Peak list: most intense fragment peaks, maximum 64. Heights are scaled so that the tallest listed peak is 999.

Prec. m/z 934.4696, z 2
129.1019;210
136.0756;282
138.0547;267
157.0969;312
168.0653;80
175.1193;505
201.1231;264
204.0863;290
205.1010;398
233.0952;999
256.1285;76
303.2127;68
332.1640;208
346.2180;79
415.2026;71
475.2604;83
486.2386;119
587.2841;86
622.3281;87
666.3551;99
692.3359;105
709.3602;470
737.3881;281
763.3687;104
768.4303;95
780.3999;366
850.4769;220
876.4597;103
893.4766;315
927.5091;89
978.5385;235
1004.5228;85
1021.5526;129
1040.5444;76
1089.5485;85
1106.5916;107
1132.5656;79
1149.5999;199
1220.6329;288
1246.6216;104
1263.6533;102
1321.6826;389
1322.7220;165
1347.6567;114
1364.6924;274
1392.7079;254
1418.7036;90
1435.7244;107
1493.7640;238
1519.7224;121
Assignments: y1 +R at 175.1193, y2 +K[Carbamyl] at 346.2180, y3 +E at 475.2604, y4 +F at 622.3281, y5 +S at 709.3602, y6 +A at 780.3999, y7 +L at 893.4766, y8 +Q at 1021.5526, y9 +Q at 1149.5999, y10 +N at 1263.6533, y11 +T at 1364.6924, y12 +A at 1435.7244, b2 +TM at 233.0952, b3 +V at 332.1640, b12 at 1246.6216, y5-NH3 at 692.3359, y6-NH3 at 763.3687, y7-NH3 at 876.4597, y8-NH3 at 1004.5228, y9-NH3 at 1132.5656, y11-NH3 at 1347.6567, y12-NH3 at 1418.7036, y13-NH3 at 1519.7224, b4-H2O at 415.2026, b5-H2O at 486.2386, b6-H2O at 587.2841, a2 at 205.1010, int VT at 201.1231
Sequence: TMVTATNQQLASFEK[Carbamyl]R
Reliability: fairly high
Lower-ranked matches: none
PTMs: carbamylation on K15 | Theoretical neutral mass: 1866.9258 Da | Matched intensity: 58% | Backbone bonds with an ion: 14 of 15

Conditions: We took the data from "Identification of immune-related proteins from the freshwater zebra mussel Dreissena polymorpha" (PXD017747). Sample organism: Dreissena polymorpha. Hemolymph centrifuged into hemocytes (Tri-reagent extraction) and plasma (acetone precipitation); short SDS-PAGE migration, single band, trypsin digestion; nanoLC C18 90 min gradient, Q Exactive HF data-dependent Top20, spectral counting. The digest was prepared with trypsin. Spectra from Q Exactive HF.